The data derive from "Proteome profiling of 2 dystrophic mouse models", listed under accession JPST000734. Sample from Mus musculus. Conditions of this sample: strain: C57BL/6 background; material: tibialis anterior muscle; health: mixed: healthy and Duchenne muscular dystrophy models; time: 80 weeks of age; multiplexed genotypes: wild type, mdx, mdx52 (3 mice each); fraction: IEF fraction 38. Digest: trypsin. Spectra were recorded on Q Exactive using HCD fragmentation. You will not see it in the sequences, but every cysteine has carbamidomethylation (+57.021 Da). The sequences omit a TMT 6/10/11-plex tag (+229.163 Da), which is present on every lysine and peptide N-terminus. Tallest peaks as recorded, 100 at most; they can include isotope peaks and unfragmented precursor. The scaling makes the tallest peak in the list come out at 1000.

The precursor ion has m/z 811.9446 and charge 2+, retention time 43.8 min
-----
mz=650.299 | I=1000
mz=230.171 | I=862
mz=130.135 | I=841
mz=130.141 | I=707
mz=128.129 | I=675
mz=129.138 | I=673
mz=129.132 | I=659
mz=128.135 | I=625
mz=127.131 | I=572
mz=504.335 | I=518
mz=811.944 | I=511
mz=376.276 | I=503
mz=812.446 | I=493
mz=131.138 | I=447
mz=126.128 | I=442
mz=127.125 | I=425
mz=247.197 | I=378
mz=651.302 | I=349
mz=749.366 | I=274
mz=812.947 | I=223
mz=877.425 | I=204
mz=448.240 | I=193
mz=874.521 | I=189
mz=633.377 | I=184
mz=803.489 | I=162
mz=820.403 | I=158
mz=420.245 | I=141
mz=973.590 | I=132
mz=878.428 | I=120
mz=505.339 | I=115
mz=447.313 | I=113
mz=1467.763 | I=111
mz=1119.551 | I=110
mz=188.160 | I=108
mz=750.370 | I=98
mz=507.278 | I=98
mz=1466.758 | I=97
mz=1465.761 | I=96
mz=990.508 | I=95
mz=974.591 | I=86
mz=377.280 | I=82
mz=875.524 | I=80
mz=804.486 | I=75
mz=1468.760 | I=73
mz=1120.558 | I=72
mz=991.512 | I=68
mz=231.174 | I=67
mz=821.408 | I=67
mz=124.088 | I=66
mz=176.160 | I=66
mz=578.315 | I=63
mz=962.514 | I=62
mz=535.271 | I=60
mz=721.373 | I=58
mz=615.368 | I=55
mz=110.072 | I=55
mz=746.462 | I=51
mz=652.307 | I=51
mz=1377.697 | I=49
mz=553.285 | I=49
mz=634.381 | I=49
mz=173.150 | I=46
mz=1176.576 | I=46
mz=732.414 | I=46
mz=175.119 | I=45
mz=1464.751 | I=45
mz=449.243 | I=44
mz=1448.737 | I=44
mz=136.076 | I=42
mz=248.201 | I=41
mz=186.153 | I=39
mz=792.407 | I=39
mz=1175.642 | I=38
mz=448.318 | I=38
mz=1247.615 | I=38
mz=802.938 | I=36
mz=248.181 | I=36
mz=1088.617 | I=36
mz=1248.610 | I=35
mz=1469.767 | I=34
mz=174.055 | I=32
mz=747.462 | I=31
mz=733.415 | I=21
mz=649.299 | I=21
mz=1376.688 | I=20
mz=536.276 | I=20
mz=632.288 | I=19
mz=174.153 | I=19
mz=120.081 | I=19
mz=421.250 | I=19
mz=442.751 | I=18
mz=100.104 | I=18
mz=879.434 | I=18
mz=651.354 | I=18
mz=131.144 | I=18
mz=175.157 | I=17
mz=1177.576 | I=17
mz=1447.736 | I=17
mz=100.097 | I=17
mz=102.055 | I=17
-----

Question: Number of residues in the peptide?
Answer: 11 residues long.

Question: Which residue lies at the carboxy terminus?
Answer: K = lysine.

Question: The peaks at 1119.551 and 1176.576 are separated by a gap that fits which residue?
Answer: The difference is 57.025, which corresponds to glycine (G), residue mass 57.021.

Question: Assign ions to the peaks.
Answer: b3 650.299, whole tag 230.171, reporter 130.135, reporter 130.141, reporter 128.129, reporter 129.138, reporter 129.132, reporter 128.135, reporter 127.131, y3 504.335, prec++ 811.944, y1 376.276, prec++ isotope 812.446, reporter 131.138, reporter 126.128, reporter 127.125, b3 isotope 651.302, b4 749.366, prec++ 2nd isotope 812.947, b6 877.425, b1 448.240, y7 874.521, y4 633.377, y6 803.489, b5 820.403, a1 420.245, y8 973.590, b6 isotope 878.428, y3 isotope 505.339, y2 447.313, b8 1119.551, b4 isotope 750.370, a2 507.278, b7 990.508, y8 isotope 974.591, y1 isotope 377.280, y7 isotope 875.524, y6 isotope 804.486, b8 isotope 1120.558, b7 isotope 991.512, whole tag isotope 231.174, b5 isotope 821.408, a7 962.514, b2 535.271, a4 721.373, y4-H2O 615.368, y5 746.462, b3 2nd isotope 652.307, y4 isotope 634.381, b9 1176.576, b1 isotope 449.243, a5 792.407, y10 1175.642, y2 isotope 448.318, b10 1247.615, prec-H2O++ 802.938, y9 1088.617, b10 isotope 1248.610, y5 isotope 747.462, b2 isotope 536.276, b3-H2O 632.288, a1 isotope 421.250, b6 2nd isotope 879.434, reporter 131.144, b9 isotope 1177.576, imm E 102.055

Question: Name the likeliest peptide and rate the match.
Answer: W(+31.99)SDVAGLEGAK
Confidence: fairly high

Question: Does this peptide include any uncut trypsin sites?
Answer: Missed cleavages: none.

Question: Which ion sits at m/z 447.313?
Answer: m/z: 447.313 | Ion: y2 | Description: the last 2 residues (AK), charge 1+